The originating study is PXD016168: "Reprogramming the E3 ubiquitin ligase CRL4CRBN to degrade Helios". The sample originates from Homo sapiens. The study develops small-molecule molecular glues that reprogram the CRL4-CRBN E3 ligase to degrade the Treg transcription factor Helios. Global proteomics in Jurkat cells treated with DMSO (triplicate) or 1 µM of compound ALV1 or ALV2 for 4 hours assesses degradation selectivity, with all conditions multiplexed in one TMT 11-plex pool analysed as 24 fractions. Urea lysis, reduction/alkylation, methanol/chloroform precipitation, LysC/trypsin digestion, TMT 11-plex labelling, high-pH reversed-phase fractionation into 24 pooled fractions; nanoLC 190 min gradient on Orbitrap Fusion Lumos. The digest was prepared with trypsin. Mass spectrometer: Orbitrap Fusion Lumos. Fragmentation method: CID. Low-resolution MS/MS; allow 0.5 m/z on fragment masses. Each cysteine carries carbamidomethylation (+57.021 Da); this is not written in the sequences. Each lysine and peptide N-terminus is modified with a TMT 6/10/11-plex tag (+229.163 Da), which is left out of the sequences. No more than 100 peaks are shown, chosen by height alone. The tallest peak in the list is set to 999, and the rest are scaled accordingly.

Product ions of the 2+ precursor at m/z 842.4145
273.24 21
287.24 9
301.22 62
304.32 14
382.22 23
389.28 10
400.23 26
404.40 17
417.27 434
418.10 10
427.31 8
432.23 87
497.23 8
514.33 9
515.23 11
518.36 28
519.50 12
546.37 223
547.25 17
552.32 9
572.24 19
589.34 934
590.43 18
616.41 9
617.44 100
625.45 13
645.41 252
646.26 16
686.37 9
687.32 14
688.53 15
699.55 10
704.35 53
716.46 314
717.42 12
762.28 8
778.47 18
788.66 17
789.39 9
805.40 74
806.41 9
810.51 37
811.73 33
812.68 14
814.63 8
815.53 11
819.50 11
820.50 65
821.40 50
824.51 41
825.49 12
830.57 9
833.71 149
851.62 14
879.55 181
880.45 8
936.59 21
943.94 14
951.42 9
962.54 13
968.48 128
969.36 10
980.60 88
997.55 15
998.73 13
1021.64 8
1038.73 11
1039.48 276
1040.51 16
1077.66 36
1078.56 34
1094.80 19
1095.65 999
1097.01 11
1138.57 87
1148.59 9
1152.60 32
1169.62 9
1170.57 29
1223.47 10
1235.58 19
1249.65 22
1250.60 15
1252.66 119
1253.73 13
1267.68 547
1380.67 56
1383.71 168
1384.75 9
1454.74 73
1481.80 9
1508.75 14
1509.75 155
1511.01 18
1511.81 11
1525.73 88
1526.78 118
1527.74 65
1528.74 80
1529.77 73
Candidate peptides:
1. AMNVAYTDGDLER [very high, 99%]
Mods: only the fixed ones
Chemical formula: C68[13C]4H115N18[15N]O25S
Matched intensity: 81%
Bonds covered: 12 of 12
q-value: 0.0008
Protein: Multifunctional protein CAD (CAD, P27708)
Measured neutral mass: 1682.814 Da
Termini: one end was not made by the enzyme
Peak assignments: 273.24 [a1] | 301.22 [b1] | 400.23 [y3-NH3] | 417.27 [y3] | 418.10 [y3 isotope] | 432.23 [b2] | 518.36 [a3] | 546.37 [b3] | 547.25 [b3 isotope] | 589.34 [y5] | 590.43 [y5 isotope] | 617.44 [a4] | 645.41 [b4] | 646.26 [b4 isotope] | 704.35 [y6] | 716.46 [b5] | 717.42 [b5 isotope] | 805.40 [y7] | 806.41 [y7 isotope] | 833.71 [precursor-H2O++] | 879.55 [b6] | 880.45 [b6 isotope] | 968.48 [y8] | 969.36 [y8 isotope] | 980.60 [b7] | 1039.48 [y9] | 1040.51 [y9 isotope] | 1077.66 [b8-H2O] | 1095.65 [b8] | 1138.57 [y10] | 1152.60 [b9] | 1249.65 [b10-H2O] | 1252.66 [y11] | 1253.73 [y11 isotope] | 1267.68 [b10] | 1380.67 [b11] | 1383.71 [y12] | 1384.75 [y12 isotope] | 1509.75 [b12]